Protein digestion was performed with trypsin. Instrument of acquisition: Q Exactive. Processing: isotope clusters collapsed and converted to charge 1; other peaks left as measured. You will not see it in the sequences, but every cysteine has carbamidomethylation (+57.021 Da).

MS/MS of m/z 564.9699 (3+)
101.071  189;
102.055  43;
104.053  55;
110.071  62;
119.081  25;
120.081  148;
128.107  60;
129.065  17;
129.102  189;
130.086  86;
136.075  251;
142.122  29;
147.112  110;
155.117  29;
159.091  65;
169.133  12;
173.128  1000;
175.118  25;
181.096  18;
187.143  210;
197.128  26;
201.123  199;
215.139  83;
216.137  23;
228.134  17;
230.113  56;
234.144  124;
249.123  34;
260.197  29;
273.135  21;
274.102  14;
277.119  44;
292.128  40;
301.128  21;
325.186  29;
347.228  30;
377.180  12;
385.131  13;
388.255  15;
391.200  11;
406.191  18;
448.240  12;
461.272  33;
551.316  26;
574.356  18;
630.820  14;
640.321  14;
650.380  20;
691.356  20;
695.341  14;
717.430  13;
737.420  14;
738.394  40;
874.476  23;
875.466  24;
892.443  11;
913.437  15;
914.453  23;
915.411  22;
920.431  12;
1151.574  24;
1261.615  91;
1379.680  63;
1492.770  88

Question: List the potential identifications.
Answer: TVLTQFEHYINLSK
Confidence: 99%

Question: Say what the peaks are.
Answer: 147.112 y1; 234.144 y2; 347.228 y3; 461.272 y4; 574.356 y5; 737.420 y6; 874.476 y7; 1379.680 y11; 1492.770 y12; 201.123 b2; 129.102 y1-H2O; 130.086 y1-NH3; 216.137 y2-H2O; 1261.615 y10-NH3; 630.820 y10-H2O++; 173.128 a2; 187.143 int(LT-CO); 197.128 int(LT-H2O); 215.139 int(LT); 228.134 int(IN); 230.113 int(TQ); 249.123 int(FE-CO); 273.135 int(HY-CO); 277.119 int(FE); 301.128 int(HY); 377.180 int(TQF); 101.071 Imm-Q; 102.055 Imm-E; 110.071 Imm-H; 120.081 Imm-F; 136.075 Imm-Y